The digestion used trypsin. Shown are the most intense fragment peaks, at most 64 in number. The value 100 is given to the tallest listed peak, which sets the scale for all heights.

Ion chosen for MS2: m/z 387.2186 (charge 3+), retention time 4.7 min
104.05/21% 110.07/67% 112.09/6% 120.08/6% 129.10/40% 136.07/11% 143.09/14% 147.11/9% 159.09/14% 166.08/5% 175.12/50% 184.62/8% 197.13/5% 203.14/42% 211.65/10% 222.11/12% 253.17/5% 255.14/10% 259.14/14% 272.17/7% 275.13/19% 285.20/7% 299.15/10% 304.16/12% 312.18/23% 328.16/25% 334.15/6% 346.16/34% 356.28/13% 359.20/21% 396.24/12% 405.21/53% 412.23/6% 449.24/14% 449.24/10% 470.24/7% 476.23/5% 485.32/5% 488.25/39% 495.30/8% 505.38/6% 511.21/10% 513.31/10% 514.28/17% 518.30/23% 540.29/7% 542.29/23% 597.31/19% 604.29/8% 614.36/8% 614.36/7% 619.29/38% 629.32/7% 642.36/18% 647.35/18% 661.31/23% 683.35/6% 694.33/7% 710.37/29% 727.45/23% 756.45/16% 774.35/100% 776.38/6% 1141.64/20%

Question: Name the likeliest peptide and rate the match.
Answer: RKVEELTER
Assignment confidence: 99%

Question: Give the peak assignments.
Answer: {"Imm-R-NH3": 112.09, "y1": 175.12, "b2": 285.20, "y2": 304.16, "a3": 356.28, "y3": 405.21, "a4": 485.32, "b4-H2O": 495.30, "b4": 513.31, "y4": 518.30, "a5": 614.36, "y5-H2O": 629.32, "b5": 642.36, "y6": 776.38}
Another precursor seems to contribute: HHAPVMESPR (3+, m/z 387.53): y2 272.17, b2 275.13, b3 346.16, y3 359.20, y4 488.25, b5 542.29, y5 619.29